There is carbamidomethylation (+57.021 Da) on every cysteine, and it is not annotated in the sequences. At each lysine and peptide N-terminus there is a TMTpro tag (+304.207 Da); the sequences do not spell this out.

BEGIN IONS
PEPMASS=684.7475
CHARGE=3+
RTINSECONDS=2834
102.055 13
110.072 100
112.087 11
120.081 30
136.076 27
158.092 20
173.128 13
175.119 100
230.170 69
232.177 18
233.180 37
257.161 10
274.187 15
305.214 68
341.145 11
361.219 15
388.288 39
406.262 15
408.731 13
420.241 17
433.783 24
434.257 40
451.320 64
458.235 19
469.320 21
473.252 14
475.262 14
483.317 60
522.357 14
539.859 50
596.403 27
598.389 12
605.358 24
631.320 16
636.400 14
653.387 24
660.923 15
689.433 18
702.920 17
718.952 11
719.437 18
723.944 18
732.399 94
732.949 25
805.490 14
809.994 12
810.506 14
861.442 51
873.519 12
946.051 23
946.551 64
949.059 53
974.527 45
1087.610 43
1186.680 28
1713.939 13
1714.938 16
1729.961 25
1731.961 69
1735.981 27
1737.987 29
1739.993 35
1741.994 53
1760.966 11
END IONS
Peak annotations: 175.119 [y1] | 732.399 [y7] | 305.214 [tag ion] | 483.317 [b3(2+)] | 861.442 [y8] | 539.859 [b4(2+)] | 974.527 [y9] | 1087.610 [y10] | 434.257 [b1] | 1186.680 [y11] | 596.403 [b5(2+)] | 732.949 [b8(2+)] | 433.783 [b2(2+)] | 158.092 [y1-NH3] | 458.235 [y4-NH3] | 689.433 [b7(2+)] | 723.944 [b8-H2O(2+)] | 361.219 [y3] | 406.262 [a1] | 660.923 [b6(2+)] | 274.187 [y2] | 475.262 [y4] | 102.055 [immonium E] | 809.994 [y12(2+)] | 112.087 [immonium R-NH3] | 257.161 [y2-NH3]
Match: EKVLIEGSINSVR (99%)
Mass error: -1.4 ppm
Matched intensity: 44%
Bonds covered: 12 of 12
Species: Homo sapiens
Observed mass: 2051.221 Da

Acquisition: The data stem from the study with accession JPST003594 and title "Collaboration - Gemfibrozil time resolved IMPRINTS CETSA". Taxon: Homo sapiens. Sample details: strain: PC3; fraction: 12. Proteins were cut into peptides with trypsin. Data were collected with HCD fragmentation on Q Exactive.